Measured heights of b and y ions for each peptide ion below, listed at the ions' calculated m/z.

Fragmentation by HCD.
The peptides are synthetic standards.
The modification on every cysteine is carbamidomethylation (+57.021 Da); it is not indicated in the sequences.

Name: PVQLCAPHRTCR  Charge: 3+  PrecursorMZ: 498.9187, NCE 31
> 897.447: I = 3 = y7
> 826.410: I = 4 = y6
> 699.348: I = 412 = y11^2
> 669.339: I = 6 = b6
> 649.814: I = 1000 = y10^2
> 585.785: I = 302 = y9^2
> 529.243: I = 139 = y8^2
> 449.227: I = 30 = y7^2
> 438.271: I = 4 = b4
> 436.197: I = 30 = y3
> 413.709: I = 33 = y6^2
> 365.182: I = 5 = y5^2
> 325.187: I = 53 = b3
> 197.128: I = 116 = b2
> 175.119: I = 26 = y1

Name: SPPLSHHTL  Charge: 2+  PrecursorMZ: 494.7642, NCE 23
> 804.436: I = 1000 = y7
> 756.379: I = 48 = b7
> 707.383: I = 68 = y6
> 619.320: I = 15 = b6
> 594.299: I = 79 = y5
> 507.267: I = 35 = y4
> 482.261: I = 10 = b5
> 451.248: I = 303 = y8^2
> 429.217: I = 152 = b8^2
> 402.722: I = 330 = y7^2
> 395.229: I = 33 = b4
> 378.693: I = 13 = b7^2
> 370.208: I = 35 = y3
> 282.145: I = 52 = b3
> 233.150: I = 53 = y2
> 185.092: I = 399 = b2

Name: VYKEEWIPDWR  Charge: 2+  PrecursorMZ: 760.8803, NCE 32
> 1258.621: I = 166 = y9
> 1130.526: I = 575 = y8
> 1001.484: I = 398 = y7
> 948.483: I = 123 = b7
> 872.441: I = 439 = y6
> 835.398: I = 56 = b6
> 711.346: I = 125 = y10^2
> 686.362: I = 421 = y5
> 649.319: I = 108 = b5
> 629.814: I = 305 = y9^2
> 573.278: I = 1000 = y4
> 520.277: I = 200 = b4
> 361.198: I = 596 = y2
> 263.139: I = 77 = b2
> 175.119: I = 146 = y1

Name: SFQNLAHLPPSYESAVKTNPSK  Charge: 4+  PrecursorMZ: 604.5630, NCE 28
> 911.473: I = 80 = b8
> 877.957: I = 47 = y16^2
> 809.428: I = 116 = y15^2
> 798.389: I = 86 = b7
> 776.738: I = 63 = y21^3
> 773.452: I = 60 = y7
> 752.886: I = 850 = y14^2
> 728.036: I = 1000 = b20^3
> 727.715: I = 892 = y20^3
> 704.359: I = 291 = y13^2
> 685.029: I = 345 = y19^3
> 674.383: I = 79 = y6
> 661.330: I = 77 = b6
> 647.014: I = 76 = y18^3
> 612.317: I = 79 = y11^2
> 609.320: I = 99 = y17^3
> 590.293: I = 105 = b5
> 585.641: I = 49 = y16^3
> 546.288: I = 96 = y5
> 530.785: I = 39 = y10^2
> 502.260: I = 392 = y14^3
> 477.209: I = 29 = b4
> 469.909: I = 35 = y13^3
> 466.264: I = 120 = y9^2
> 399.698: I = 79 = b7^2
> 363.166: I = 66 = b3
> 337.695: I = 25 = y6^2
> 331.198: I = 43 = y3
> 235.108: I = 307 = b2
> 147.113: I = 170 = y1

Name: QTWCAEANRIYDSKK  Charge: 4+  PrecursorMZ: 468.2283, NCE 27
> 862.396: I = 69 = b14^2
> 820.896: I = 14 = y13^2
> 727.856: I = 128 = y12^2
> 647.841: I = 390 = y11^2
> 647.261: I = 58 = b5
> 640.330: I = 56 = y5
> 612.323: I = 810 = y10^2
> 576.224: I = 163 = b4
> 547.801: I = 1000 = y9^2
> 547.600: I = 55 = y13^3
> 512.283: I = 196 = y8^2
> 485.573: I = 120 = y12^3
> 477.267: I = 93 = y4
> 455.261: I = 24 = y7^2
> 432.230: I = 42 = y11^3
> 416.193: I = 59 = b3
> 365.537: I = 55 = y9^3
> 362.240: I = 153 = y3
> 275.208: I = 20 = y2
> 230.114: I = 42 = b2
> 181.624: I = 80 = y3^2
> 147.113: I = 133 = y1

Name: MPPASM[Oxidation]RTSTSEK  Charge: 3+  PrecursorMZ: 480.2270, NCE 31
> 1210.573: I = 7 = y11
> 1113.521: I = 19 = y10
> 1042.483: I = 23 = y9
> 654.317: I = 403 = y12^2
> 652.315: I = 14 = y6
> 605.790: I = 1000 = y11^2
> 582.263: I = 11 = b11^2
> 557.264: I = 78 = y10^2
> 551.267: I = 6 = y5
> 521.745: I = 39 = y9^2
> 464.235: I = 22 = y4
> 363.187: I = 24 = y3
> 326.153: I = 6 = b3
> 276.155: I = 19 = y2
> 229.101: I = 50 = b2
> 182.097: I = 4 = y3^2
> 147.113: I = 71 = y1

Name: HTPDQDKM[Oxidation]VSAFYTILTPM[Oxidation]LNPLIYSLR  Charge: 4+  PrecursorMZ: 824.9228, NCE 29
> 1332.734: I = 337 = y11
> 1235.682: I = 74 = y10
> 982.975: I = 135 = b17^2
> 975.562: I = 244 = y8
> 932.451: I = 142 = b16^2
> 920.464: I = 61 = b24^3
> 875.909: I = 179 = b15^2
> 861.519: I = 743 = y7
> 822.374: I = 68 = b7
> 819.367: I = 339 = b14^2
> 768.843: I = 123 = b13^2
> 717.395: I = 126 = y12^2
> 694.279: I = 57 = b6
> 687.311: I = 115 = b12^2
> 666.871: I = 1000 = y11^2
> 655.652: I = 67 = b17^3
> 651.382: I = 141 = y5
> 613.777: I = 61 = b11^2
> 546.580: I = 85 = b14^3
> 538.298: I = 201 = y4
> 431.263: I = 172 = y7^2
> 375.235: I = 69 = y3
> 239.114: I = 298 = b2
> 175.119: I = 98 = y1

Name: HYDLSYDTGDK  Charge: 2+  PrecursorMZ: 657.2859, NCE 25
> 1176.505: I = 563 = y10
> 1167.459: I = 112 = b10
> 1052.432: I = 23 = b9
> 1013.442: I = 814 = y9
> 995.411: I = 49 = b8
> 898.415: I = 186 = y8
> 894.363: I = 320 = b7
> 785.331: I = 176 = y7
> 779.336: I = 30 = b6
> 698.299: I = 80 = y6
> 616.273: I = 67 = b5
> 588.756: I = 19 = y10^2
> 535.236: I = 76 = y5
> 529.241: I = 146 = b4
> 498.209: I = 4 = b8^2
> 447.685: I = 2 = b7^2
> 420.209: I = 675 = y4
> 416.156: I = 199 = b3
> 319.161: I = 103 = y3
> 301.130: I = 1000 = b2
> 262.140: I = 64 = y2
> 147.113: I = 139 = y1

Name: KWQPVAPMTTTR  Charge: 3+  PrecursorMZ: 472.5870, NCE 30
> 876.461: I = 14 = y8
> 777.392: I = 353 = y7
> 710.398: I = 492 = b6
> 706.355: I = 1000 = y6
> 639.361: I = 259 = b5
> 609.302: I = 569 = y5
> 540.293: I = 246 = b4
> 478.262: I = 821 = y4
> 443.240: I = 652 = b3
> 389.200: I = 47 = y7^2
> 377.214: I = 146 = y3
> 355.703: I = 36 = b6^2
> 353.681: I = 823 = y6^2
> 320.184: I = 71 = b5^2
> 315.182: I = 21 = b2
> 276.167: I = 48 = y2
> 270.650: I = 36 = b4^2
> 175.119: I = 126 = y1
> 158.094: I = 10 = b2^2

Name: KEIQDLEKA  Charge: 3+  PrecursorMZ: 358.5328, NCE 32
> 614.314: I = 300 = b5
> 575.304: I = 198 = y5
> 371.229: I = 1000 = b3
> 347.193: I = 830 = y3
> 258.145: I = 387 = b2
> 218.150: I = 994 = y2

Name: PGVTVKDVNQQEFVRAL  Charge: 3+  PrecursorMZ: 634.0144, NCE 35
> 1446.770: I = 64 = y12
> 1318.675: I = 215 = y11
> 1203.648: I = 127 = y10
> 1104.580: I = 188 = y9
> 1038.558: I = 104 = b10
> 990.537: I = 175 = y8
> 910.499: I = 112 = b9
> 901.992: I = 102 = y16^2
> 862.478: I = 541 = y7
> 823.947: I = 77 = y14^2
> 796.456: I = 193 = b8
> 773.423: I = 126 = y13^2
> 734.420: I = 778 = y6
> 723.889: I = 142 = y12^2
> 697.388: I = 136 = b7
> 605.377: I = 686 = y5
> 519.783: I = 64 = b10^2
> 458.309: I = 300 = y4
> 455.753: I = 77 = b9^2
> 454.266: I = 227 = b5
> 359.240: I = 338 = y3
> 355.198: I = 166 = b4
> 349.198: I = 130 = b7^2
> 254.150: I = 372 = b3
> 203.139: I = 100 = y2
> 155.081: I = 1000 = b2
> 132.102: I = 654 = y1